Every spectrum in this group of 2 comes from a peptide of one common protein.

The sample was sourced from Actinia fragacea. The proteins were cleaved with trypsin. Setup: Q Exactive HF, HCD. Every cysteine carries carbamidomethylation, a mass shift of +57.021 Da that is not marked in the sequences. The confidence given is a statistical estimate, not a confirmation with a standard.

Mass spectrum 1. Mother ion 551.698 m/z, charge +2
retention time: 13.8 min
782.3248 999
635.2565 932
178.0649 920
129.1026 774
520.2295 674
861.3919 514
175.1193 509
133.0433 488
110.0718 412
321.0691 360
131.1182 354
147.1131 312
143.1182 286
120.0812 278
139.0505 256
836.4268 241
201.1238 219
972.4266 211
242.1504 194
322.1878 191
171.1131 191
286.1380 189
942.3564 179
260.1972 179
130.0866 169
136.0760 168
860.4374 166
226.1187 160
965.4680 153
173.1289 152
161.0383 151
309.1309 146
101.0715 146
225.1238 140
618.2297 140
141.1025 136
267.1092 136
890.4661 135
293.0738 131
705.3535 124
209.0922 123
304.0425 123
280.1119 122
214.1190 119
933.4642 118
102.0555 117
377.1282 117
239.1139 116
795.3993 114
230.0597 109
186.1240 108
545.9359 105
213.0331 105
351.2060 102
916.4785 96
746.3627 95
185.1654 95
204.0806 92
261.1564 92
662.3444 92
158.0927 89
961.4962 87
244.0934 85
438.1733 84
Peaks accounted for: Q immonium = 101.0715; F immonium = 120.0812; a1 = 133.0433; y1-NH3 = 158.0927; y1 = 175.1193; a2 = 293.0738; b2 = 321.0691; y4 = 520.2295; y5-NH3 = 618.2297; y5 = 635.2565; y6 = 782.3248; y7 = 942.3564
Proposed sequence: CCFN[Deamidated]GCQR
Chance of being right: 0.99

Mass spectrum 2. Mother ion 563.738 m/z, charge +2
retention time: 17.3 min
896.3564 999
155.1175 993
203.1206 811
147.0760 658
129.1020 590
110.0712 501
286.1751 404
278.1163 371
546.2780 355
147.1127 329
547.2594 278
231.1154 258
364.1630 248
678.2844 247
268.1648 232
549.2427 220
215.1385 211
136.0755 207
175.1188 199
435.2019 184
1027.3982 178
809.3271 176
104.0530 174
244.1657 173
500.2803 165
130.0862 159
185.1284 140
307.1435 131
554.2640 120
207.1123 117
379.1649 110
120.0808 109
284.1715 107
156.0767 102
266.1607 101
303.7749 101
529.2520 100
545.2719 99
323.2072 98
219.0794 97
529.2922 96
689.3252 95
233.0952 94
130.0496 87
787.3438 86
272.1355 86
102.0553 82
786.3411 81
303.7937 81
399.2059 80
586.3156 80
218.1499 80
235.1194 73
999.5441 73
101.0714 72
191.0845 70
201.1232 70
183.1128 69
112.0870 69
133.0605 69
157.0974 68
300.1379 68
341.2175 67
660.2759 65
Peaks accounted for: E immonium = 102.0553; M immonium = 104.0530; y1-H2O = 129.1020; y1-NH3 = 130.0862; y1 = 147.1127; a2 = 203.1206; b2 = 231.1154; b3-H2O = 300.1379; y2 = 307.1435; y3 = 364.1630; y4 = 435.2019; y5 = 549.2427; y6-H2O = 660.2759; y6 = 678.2844; y7 = 809.3271; y8 = 896.3564; y9 = 1027.3982
Proposed sequence: VMSMENAGCK
Chance of being right: 0.99

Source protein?
Neurogenic locus notch homolog protein 1-like isoform X1 (LOC116305499, A0A6P8IW82, Actinia tenebrosa).